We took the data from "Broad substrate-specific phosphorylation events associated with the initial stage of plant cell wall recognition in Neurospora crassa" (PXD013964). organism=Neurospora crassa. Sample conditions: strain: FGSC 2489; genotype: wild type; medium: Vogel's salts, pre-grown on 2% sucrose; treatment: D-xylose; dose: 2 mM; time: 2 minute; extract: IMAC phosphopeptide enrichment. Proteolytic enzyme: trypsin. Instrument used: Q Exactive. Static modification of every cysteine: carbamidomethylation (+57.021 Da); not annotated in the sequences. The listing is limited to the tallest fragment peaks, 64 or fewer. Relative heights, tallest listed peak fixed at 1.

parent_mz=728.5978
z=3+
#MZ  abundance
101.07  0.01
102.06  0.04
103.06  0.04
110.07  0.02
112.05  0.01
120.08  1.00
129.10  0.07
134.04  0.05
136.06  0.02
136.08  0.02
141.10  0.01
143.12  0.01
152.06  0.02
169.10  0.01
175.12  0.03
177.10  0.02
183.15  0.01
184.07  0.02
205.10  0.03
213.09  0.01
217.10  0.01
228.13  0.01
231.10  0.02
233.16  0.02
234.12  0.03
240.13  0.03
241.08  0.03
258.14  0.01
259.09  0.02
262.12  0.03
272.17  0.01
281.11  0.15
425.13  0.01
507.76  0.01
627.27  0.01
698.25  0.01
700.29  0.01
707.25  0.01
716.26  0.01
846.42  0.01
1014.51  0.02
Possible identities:
1) EEEKEES(+79.97)DEDDGGFGGLFD [about even, 60%]
2) anything else [about even, 40%]
Ion assignments: 102.06 [a1]; 120.08 [Imm-F]; 134.04 [y1]; 177.10 [int GF-CO]; 205.10 [int GF]; 228.13 [int GGL]; 231.10 [a2]; 240.13 [int EK-H2O]; 241.08 [b2-H2O]; 258.14 [int EK]; 259.09 [b2]; 262.12 [int GGF]; 281.11 [y2]; 627.27 [b5-H2O]; 716.26 [b13-H3PO4++]